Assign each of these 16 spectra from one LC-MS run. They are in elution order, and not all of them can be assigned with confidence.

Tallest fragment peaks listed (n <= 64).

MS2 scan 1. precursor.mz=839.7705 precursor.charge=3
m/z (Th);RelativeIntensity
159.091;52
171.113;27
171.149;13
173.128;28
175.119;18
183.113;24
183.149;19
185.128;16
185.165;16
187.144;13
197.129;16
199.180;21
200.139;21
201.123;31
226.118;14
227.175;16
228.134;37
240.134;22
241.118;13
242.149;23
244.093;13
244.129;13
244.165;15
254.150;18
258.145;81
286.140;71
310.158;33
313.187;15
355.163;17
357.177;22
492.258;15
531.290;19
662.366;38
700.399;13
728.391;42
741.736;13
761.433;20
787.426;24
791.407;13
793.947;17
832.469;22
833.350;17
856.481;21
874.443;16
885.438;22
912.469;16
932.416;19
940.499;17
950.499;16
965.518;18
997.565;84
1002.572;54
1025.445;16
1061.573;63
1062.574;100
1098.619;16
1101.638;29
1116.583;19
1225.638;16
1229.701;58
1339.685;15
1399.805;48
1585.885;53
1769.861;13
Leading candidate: (+57.02)-VEAGSTC(+57.02)AVWGLGAVGLAVGLGC(+57.02)KK
Certainty: likely
Identified fragments: 258.15: a2 | 286.14: b2 | 1229.70: y13 | 1002.57: y10 | 1585.89: y16 | 159.09: W immonium | 1399.81: y15 | 662.37: y6 | 228.13: int. GLG | 1101.64: y11 | 242.15: int. LGA | 832.47: y8 | 357.18: b3 | 761.43: y7 | 932.42: b9 | 1116.58: y23++ | 833.35: b8 | 492.26: y4 | 700.40: y15++

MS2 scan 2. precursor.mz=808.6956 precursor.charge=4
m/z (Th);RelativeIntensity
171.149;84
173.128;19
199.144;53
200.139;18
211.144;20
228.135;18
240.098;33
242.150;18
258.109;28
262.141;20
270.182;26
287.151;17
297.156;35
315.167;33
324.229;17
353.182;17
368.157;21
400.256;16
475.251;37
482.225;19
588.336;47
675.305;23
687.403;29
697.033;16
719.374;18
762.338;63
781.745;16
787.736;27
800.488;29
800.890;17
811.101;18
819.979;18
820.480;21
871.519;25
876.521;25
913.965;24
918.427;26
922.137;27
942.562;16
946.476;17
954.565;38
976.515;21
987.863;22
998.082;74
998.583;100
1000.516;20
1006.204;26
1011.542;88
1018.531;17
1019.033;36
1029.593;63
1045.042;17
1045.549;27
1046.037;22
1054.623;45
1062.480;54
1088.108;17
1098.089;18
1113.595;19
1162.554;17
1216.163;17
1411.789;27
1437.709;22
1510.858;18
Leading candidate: VVAANTMLKQMLFRYQGHISAALVLGGVDK isolated at M+1
Certainty: probable
Elemental formula: C145H240N40O39S2
Matched intensity: 36%
Identified fragments: 1011.54: y28+++ | 171.15: a2 | 1029.59: y11 | 199.14: b2 | 588.34: y6 | 475.25: y5 | 687.40: y7 | 800.49: y8 | 1045.55: b18++ iso1 | 270.18: b3 | 871.52: y9 | 987.86: y27+++ | 976.52: b17++ | 262.14: y2 | 811.10: b22+++ | 242.15: int. VAA | 228.14: int. LGG | 1045.04: b18++ | 697.03: b18+++ | 942.56: y10

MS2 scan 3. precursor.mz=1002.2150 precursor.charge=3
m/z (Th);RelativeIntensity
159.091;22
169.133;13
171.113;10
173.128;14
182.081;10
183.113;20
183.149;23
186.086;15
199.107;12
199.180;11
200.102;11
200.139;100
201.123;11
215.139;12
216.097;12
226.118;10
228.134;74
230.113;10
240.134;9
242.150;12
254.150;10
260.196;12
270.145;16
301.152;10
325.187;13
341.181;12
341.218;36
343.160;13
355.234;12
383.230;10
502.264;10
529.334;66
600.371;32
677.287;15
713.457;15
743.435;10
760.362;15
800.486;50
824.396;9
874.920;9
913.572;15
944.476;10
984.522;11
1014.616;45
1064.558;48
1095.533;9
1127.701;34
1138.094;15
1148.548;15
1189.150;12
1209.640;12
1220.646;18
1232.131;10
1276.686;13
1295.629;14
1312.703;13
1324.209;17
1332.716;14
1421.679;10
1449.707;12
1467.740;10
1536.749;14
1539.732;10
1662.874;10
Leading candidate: NLLNSSSNAVRYESAGTLITLSLAPTAIK
Certainty: probable
Elemental formula: C131H222N36O44
Matched intensity: 56%
Identified fragments: 200.14: a2 | 228.13: b2 | 529.33: y5 | 800.49: y8 | 1014.62: y10 | 341.22: b3 | 1127.70: y11 | 600.37: y6 | 183.11: int. LS-H2O | 1324.21: y26-NH3++ | 270.15: int. APT | 713.46: y7 | 913.57: y9 | 186.09: int. NA | 1332.72: y26++ | 173.13: int. LS-CO | 216.10: int. SAG | 341.18: int. APTA | 215.14: int. TL | 260.20: y2 | 199.11: int. PT | 201.12: int. LS | 230.11: int. AGT | 171.11: int. AV | 383.23: int. LAPT

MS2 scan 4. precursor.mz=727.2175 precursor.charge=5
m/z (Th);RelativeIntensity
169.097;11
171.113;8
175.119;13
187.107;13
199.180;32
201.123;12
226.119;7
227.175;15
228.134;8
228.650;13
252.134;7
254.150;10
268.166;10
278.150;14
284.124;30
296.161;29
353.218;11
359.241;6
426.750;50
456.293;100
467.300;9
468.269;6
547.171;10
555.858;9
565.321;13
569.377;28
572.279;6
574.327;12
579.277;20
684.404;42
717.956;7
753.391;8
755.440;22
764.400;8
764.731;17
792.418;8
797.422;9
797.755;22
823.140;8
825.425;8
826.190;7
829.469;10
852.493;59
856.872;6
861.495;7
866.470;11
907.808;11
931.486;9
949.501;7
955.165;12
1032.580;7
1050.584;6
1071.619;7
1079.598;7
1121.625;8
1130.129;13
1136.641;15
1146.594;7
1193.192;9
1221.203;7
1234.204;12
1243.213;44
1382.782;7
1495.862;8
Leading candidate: LLTQARPQLDVFLK(+57.02)YAKVELTPPTPADIPAIR
Certainty: unlikely
Other contenders: LLTQARPQLDVFLKYAK(+57.02)VELTPPTPADIPAIR (unlikely)
Identified fragments under the best match: 456.29: y4 | 852.49: y8 | 426.75: y8++ | 1243.21: b21++ | 684.40: y6 | 199.18: a2 | 284.12: int. PAD | 296.16: int. TPP | 569.38: y5 | 755.44: y7 | 579.28: int. PPTPAD | 1136.64: b10 | 227.18: b2 | 278.15: int. TPP-H2O | 228.65: y4++ | 565.32: y11-H2O++ | 175.12: y1 | 574.33: y11++ | 1234.20: b21-H2O++ | 169.10: int. PA | 1495.86: b13 | 1382.78: b12 | 226.12: int. PQ | 861.50: b22+++ | 1071.62: b18++ | 1032.58: y10-H2O | 1050.58: y10 | 359.24: y3 | 468.27: y9-H2O++

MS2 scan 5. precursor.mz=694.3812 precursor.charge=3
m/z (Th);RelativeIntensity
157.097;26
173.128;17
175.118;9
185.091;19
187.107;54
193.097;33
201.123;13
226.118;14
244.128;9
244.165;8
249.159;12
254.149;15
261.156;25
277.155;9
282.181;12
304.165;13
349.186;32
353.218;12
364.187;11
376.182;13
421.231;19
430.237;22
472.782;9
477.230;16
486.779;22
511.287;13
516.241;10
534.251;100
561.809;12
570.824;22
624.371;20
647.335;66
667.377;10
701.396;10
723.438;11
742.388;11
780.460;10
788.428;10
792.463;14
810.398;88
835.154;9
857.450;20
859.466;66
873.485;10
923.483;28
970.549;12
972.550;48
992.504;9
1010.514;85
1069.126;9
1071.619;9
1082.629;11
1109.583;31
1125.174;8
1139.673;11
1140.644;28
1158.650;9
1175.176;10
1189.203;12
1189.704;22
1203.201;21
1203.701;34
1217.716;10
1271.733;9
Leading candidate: YK(+57.02)PGVVSALVSLYLGTDNK
Certainty: possible
Other contenders: (+57.02)-YKPGVVSALVSLYLGTDNK (unlikely)
Identified fragments under the best match: 534.25: y5 | 810.40: y7 | 1010.51: y9 | 859.47: b8 | 647.34: y6 | 187.11: int. VS | 972.55: b9 | 349.19: b2 | 1109.58: y10 | 923.48: y8 | 1140.64: b11-H2O | 157.10: int. GV | 261.16: y2 | 486.78: b9++ | 570.82: b11-H2O++ | 430.24: b8++ | 421.23: b8-H2O++ | 173.13: int. SL-CO | 477.23: y4 | 254.15: int. PGV | 201.12: int. SL | 376.18: y3 | 511.29: int. PGVVSA | 249.16: int. LY-CO | 353.22: int. PGVV | 364.19: int. SLY | 701.40: b6 | 516.24: y5-H2O | 788.43: b7 | 1158.65: b11 | 277.16: int. LY | 1071.62: b10 | 1271.73: b12 | 244.13: y2-NH3 | 992.50: y9-H2O

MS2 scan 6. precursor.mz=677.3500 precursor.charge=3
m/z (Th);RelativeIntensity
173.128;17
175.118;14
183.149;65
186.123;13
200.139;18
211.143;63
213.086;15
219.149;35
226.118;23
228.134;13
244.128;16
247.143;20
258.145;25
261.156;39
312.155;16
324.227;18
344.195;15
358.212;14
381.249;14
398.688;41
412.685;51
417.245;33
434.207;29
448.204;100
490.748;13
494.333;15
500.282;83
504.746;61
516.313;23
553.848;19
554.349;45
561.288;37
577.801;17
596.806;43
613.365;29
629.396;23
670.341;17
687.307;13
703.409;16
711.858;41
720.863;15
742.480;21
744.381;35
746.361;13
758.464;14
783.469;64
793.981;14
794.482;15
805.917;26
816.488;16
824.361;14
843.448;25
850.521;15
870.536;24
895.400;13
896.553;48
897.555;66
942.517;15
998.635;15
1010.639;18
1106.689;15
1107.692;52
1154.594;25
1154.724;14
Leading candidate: unidentified

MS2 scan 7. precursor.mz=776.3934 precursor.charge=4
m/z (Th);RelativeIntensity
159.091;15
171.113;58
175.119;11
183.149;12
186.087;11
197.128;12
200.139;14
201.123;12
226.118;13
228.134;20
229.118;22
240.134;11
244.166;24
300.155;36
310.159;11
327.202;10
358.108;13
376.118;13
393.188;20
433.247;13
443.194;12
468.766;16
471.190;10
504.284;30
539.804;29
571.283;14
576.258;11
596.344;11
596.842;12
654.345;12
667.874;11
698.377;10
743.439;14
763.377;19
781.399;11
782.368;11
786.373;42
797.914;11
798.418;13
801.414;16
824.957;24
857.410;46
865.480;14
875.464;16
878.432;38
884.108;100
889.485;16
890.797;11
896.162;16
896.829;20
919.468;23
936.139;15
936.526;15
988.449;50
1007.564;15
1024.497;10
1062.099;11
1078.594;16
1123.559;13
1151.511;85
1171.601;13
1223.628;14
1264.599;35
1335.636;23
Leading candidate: AVEMDIVPGRSPISVAAAAIYMASQASEHK isolated at M+3
Certainty: probable
Elemental formula: C134H219N37O43S2
Matched intensity: 35%
Identified fragments: 1151.51: y10 | 171.11: b2 | 988.45: y9 | 857.41: y8 | 786.37: y7 | 300.16: b3 | 1264.60: y11 | 1335.64: y12 | 571.28: y5 | 376.12: int. EMD | 1171.60: y23++ | 358.11: int. EMD-H2O | 781.40: y23+++ | 576.26: y10++ | 327.20: int. AAAI

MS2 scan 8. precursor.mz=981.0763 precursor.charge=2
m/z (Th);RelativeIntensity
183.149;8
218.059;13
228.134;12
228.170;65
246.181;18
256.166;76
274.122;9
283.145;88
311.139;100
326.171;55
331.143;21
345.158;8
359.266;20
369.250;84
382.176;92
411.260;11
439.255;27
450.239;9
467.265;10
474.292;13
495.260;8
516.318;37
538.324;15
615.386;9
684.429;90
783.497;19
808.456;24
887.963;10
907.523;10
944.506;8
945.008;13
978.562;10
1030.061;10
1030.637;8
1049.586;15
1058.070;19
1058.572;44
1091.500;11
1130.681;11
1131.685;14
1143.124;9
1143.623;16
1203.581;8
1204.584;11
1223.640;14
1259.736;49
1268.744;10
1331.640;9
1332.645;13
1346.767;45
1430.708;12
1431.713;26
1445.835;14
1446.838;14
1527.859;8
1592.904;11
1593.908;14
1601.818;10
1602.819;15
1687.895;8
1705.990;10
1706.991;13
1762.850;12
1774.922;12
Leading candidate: (+57.02)-VVLFVSPLAAVGGVITYAK
Certainty: likely
Identified fragments: 369.25: b3 | 256.17: b2 | 228.17: a2 | 1259.74: y13 | 1346.77: y14 | 516.32: b4 | 808.46: y8 | 1593.91: y16 iso1 | 1446.84: y15 iso1 | 1445.84: y15 | 1706.99: y17 iso1 | 228.13: int. AVG | 1592.90: y16 | 907.52: y9 | 1705.99: y17 | 978.56: y10 | 615.39: b5

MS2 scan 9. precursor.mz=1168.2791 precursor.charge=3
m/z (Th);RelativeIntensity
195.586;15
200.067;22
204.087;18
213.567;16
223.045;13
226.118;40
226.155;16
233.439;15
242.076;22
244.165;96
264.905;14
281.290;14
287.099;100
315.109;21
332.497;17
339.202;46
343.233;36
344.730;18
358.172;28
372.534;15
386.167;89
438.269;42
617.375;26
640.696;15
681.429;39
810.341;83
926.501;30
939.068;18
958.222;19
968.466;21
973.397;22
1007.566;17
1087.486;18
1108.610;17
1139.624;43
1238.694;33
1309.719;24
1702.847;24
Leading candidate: (+57.02)-DNVFNYYIPLHGLVSYGALAVNVMNPQIVPK
Certainty: possible
Identified fragments: 287.10: b2 | 244.17: y2 | 386.17: b3 | 810.34: b6 | 339.20: int. PQI | 1139.62: y10 | 438.27: int. PQIV | 226.12: int. PQ | 681.43: y6 | 343.23: y3 | 1238.69: y11 | 926.50: y8 | 358.17: a3 | 617.38: int. PLHGLV | 1309.72: y12 | 1702.85: b14 | 973.40: b7 | 968.47: b16-NH3++ | 226.16: y2-H2O

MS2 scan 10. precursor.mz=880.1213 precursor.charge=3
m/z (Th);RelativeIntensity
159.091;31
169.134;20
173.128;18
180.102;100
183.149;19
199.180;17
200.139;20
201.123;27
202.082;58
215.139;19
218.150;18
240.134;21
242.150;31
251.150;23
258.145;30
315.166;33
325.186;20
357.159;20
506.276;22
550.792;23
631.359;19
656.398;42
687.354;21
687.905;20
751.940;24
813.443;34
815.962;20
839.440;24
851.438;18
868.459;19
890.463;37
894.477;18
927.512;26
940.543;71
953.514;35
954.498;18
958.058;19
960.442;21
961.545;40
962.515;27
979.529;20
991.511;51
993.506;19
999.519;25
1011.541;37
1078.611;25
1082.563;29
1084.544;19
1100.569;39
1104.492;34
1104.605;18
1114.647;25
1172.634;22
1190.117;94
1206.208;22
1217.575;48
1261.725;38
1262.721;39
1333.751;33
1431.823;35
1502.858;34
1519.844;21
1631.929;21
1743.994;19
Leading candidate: LHFC(+57.02)ASMLSGLLTTITSM(+15.99)PLDIAK isolated at M+2
Certainty: probable
Elemental formula: C116H194N28O35S3
Matched intensity: 19%
Identified fragments: 991.51: y9 | 1217.58: b11 | 656.40: y6 | 890.46: y8 | 1104.49: b10 | 201.12: y2-NH3 | 927.51: y9-CH4SO | 251.15: b2 | 960.44: b8 | 200.14: y2-H2O | 218.15: y2 | 1104.61: y10

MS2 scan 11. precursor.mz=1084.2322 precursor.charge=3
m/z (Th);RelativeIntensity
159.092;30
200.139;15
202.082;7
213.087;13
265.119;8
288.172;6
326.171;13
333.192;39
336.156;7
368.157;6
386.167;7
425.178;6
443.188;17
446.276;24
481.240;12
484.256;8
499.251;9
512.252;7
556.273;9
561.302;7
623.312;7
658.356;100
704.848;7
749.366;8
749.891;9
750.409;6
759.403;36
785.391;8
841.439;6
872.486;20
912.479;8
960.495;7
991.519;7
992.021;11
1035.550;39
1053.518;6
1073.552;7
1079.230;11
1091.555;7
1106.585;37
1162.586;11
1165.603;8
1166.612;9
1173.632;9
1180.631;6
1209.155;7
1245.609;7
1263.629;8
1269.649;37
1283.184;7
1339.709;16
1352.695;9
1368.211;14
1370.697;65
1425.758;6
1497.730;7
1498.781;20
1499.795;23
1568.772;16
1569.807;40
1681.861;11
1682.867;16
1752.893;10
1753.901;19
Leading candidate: GSTGTLGNFAK(+57.02)ATYAAIAKTYAYLTPDLWK
Certainty: unlikely
Other contenders: (+57.02)-GSTGTLGNFAKATYAAIAKTYAYLTPDLWK (unlikely)
Identified fragments under the best match: 658.36: y5 | 1370.70: y11 | 1035.55: y8 | 333.19: y2 | 1269.65: y10 | 1106.59: y9 | 759.40: y6 | 159.09: W immonium | 446.28: y3 | 1499.80: y12 iso1 | 872.49: y7 | 1498.78: y12 | 1753.90: b18 iso1 | 1568.77: b16 | 1682.87: b17 iso1 | 200.14: int. AK | 326.17: int. PDL | 213.09: int. PD | 1681.86: b17 | 1162.59: b12 | 992.02: b20++ iso1 | 1752.89: b18 | 499.25: b6-H2O | 1352.70: y11-H2O | 556.27: b7-H2O | 1263.63: b13 | 749.37: b15++ | 265.12: int. TY | 991.52: b20++ | 386.17: b5-H2O | 1245.61: b13-H2O | 1497.73: b15 | 1091.56: b11 | 336.16: int. ATY | 561.30: y4 | 704.85: b14-H2O++ | 623.31: b13-H2O++ | 512.25: int. PDLW

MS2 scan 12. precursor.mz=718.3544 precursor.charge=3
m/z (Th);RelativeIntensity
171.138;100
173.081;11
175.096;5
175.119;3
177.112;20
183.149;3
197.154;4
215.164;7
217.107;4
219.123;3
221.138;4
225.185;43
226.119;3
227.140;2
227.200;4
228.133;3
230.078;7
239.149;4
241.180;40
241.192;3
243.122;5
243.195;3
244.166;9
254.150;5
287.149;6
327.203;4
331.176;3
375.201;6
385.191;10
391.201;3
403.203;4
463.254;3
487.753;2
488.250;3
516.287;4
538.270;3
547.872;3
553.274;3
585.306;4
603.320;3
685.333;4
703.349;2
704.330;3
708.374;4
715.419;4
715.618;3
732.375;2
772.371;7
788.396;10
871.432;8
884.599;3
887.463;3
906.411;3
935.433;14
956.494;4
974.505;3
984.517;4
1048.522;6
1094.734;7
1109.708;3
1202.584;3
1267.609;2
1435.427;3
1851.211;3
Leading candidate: (+57.02)-ITMLSQGVSMLYSFFM(+15.99)PK
Certainty: likely
Identified fragments: 935.43: y7 | 788.40: b7 | 385.19: b3-H2O | 244.17: y2 | 871.43: y7-CH4SO | 772.37: y6 | 1048.52: y8 | 375.20: a3 | 254.15: b2-H2O | 516.29: b4 | 403.20: b3 | 956.49: b9-H2O | 984.52: y8-CH4SO | 585.31: b5-H2O | 708.37: y6-CH4SO | 327.20: y3-CH4SO | 685.33: y5 | 391.20: y3 | 974.51: b9 | 887.46: b8 | 1202.58: y10-CH4SO | 603.32: b5 | 538.27: y4 | 227.14: y2-NH3

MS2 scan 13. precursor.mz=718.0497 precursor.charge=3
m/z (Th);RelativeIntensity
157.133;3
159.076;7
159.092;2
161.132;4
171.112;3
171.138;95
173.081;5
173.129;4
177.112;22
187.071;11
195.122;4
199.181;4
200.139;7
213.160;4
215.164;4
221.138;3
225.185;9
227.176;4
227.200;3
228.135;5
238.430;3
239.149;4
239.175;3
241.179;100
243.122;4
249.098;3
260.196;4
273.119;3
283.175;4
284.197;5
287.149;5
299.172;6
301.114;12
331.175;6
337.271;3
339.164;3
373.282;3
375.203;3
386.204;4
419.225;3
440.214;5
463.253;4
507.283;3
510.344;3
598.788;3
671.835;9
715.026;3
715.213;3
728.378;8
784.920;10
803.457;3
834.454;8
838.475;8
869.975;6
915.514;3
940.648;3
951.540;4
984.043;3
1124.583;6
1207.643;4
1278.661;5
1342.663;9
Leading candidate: GENLAVLIAM(+15.99)K(+226.08)MEHILK
Certainty: likely
Other contenders: GENLAVLIAMK(+226.08)M(+15.99)EHILK (unlikely)
Identified fragments under the best match: 301.11: b3 | 187.07: b2 | 784.92: y11++ | 1342.66: y9 | 671.84: y9++ | 834.45: y12++ | 728.38: y10++ | 159.08: a2 | 869.98: y13++ | 1124.58: y7 | 1278.66: y9-CH4SO | 260.20: y2 | 373.28: y3 | 273.12: a3

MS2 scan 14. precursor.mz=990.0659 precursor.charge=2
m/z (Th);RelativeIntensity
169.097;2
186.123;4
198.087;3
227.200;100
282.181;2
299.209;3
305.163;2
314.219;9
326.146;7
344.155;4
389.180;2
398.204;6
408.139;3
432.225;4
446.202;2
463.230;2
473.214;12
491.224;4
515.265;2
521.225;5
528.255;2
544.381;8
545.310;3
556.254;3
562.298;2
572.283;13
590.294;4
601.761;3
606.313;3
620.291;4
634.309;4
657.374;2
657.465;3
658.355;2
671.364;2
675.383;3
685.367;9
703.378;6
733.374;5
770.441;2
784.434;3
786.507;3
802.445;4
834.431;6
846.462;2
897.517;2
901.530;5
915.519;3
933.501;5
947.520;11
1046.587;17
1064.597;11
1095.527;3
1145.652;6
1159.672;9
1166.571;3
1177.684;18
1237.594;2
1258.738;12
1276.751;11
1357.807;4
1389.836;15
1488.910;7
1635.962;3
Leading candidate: GTGGAFVLVLYDEIK(+57.02)KVL
Certainty: unlikely
Other contenders: GTGGAFVLVLYDEIKK(+57.02)VL (unlikely)
Identified fragments under the best match: 1177.68: y9 | 1046.59: y8-H2O | 1389.84: y11 | 572.28: b7-H2O | 473.21: b6-H2O | 1258.74: y10-H2O | 1276.75: y10 | 1064.60: y8 | 685.37: b8-H2O | 1159.67: y9-H2O | 314.22: int. K(+57.02)K | 544.38: y4 | 1488.91: y12 | 326.15: b5-H2O | 703.38: b8 | 521.23: int. LYDE | 901.53: y7 | 344.16: b5 | 491.22: b6 | 590.29: b7 | 802.45: b9 | 786.51: y6 | 675.38: a8 | 657.47: y5 | 1635.96: y13 | 408.14: int. YDE | 915.52: b10 | 198.09: b3-H2O | 784.43: b9-H2O | 299.21: int. IK(+57.02) | 463.23: a6 | 562.30: a7 | 897.52: b10-H2O

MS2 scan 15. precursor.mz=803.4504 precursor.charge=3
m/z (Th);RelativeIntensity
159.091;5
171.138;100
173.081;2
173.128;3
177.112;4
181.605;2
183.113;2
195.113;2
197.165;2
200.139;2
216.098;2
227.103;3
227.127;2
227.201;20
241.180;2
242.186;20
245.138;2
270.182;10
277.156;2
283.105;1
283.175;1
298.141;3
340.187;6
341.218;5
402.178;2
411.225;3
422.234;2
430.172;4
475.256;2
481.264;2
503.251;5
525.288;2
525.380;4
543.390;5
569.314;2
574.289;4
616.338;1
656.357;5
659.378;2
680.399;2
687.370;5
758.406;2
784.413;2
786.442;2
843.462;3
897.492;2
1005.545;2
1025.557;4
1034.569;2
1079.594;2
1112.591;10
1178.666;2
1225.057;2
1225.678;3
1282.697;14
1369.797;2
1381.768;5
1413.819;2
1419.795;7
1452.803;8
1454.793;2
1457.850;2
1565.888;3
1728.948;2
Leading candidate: (+57.02)-IVAPELYIAVGISGAIQHLAGMK
Certainty: likely
Identified fragments: 242.19: a2 | 1282.70: y13 | 1112.59: y11 | 270.18: b2 | 1452.80: y15 | 340.19: int. PEL | 341.22: b3 | 503.25: int. PELY | 1381.77: y14 | 687.37: int. PELYIA | 656.36: y6 | 1025.56: y10 | 298.14: int. APE | 843.46: b7 | 1565.89: y16 | 411.23: int. APEL | 1225.68: y12 | 784.41: y7 | 1034.57: y20++ | 680.40: b6 | 1728.95: y17 | 216.10: int. SGA | 897.49: y8 | 616.34: int. PELYI

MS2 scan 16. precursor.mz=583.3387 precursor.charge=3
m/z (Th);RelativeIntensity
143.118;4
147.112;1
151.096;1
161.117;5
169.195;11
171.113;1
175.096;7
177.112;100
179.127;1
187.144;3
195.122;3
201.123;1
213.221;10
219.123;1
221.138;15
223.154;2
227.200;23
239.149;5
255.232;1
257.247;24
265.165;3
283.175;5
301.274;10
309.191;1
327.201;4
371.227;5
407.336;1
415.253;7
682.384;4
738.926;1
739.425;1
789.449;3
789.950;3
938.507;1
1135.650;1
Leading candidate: GITIDIALWK(+42.05)FETAK
Certainty: unlikely
Identified fragments: 143.12: a2 | 682.38: y11++ | 789.95: y13++ iso1 | 789.45: y13++ | 171.11: b2 | 739.43: y12++ iso1 | 151.10: y3-H2O++ | 1135.65: y9 | 201.12: y2-NH3 | 738.93: y12++ | 147.11: y1

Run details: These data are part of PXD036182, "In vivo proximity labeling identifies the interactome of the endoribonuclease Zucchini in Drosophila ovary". Sample: Drosophila melanogaster. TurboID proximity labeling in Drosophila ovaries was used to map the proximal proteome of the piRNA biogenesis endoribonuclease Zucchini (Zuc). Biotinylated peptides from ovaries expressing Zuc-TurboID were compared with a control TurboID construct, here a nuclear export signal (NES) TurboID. Conditions of this sample: material: ovary; genotype: transgenic Zucchini-TurboID; treatment: bait: Zucchini-TurboID; extract: streptavidin-enriched biotinylated peptides. Proteolysis: trypsin. The instrument in this experiment was Orbitrap Eclipse; ions were fragmented by HCD.